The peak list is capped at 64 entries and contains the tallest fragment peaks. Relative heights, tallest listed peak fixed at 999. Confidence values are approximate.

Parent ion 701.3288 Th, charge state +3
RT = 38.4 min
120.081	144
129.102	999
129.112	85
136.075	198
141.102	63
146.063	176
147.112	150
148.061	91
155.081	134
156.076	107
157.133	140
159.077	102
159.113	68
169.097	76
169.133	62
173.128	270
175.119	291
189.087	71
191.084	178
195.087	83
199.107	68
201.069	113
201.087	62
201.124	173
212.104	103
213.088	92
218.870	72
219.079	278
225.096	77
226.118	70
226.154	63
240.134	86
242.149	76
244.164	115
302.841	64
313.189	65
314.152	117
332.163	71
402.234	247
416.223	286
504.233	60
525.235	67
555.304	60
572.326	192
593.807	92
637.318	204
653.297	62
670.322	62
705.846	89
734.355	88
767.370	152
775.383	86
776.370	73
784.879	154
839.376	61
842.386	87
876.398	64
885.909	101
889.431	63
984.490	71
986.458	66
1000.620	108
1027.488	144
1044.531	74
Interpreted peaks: y1 = 175.119, y4 = 416.223, b2 = 219.079, y12++ = 637.318, imm Y = 136.075, y5 = 572.326, a2 = 191.084, y15++ = 784.879, y7-NH3 = 767.370, y9-NH3 = 1027.488, b3-H2O = 314.152, b2-H2O = 201.069, y17++ = 885.909, y11++ = 593.807, y13++ = 705.846, y14++ = 734.355, y16++ = 842.386, int AAP = 240.134, imm R = 129.112, y9 = 1044.531, y15-NH3++ = 776.370, b3 = 332.163, y6-NH3 = 670.322, y5-NH3 = 555.304
Peptide: MSLSDTGHSAAPYPDRPGSR
Confidence: confident
Close rivals: nothing close
Mods: none | Calculated mass: 2100.9647 Da | Precursor mass error: -0.1 ppm | Intensity explained: 41% | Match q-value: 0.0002 | Neutral mass: 2100.965 Da

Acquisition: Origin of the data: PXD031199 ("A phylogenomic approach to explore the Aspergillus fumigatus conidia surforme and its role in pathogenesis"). Protease for the digest: trypsin. Measurements were performed with Q Exactive HF as the instrument.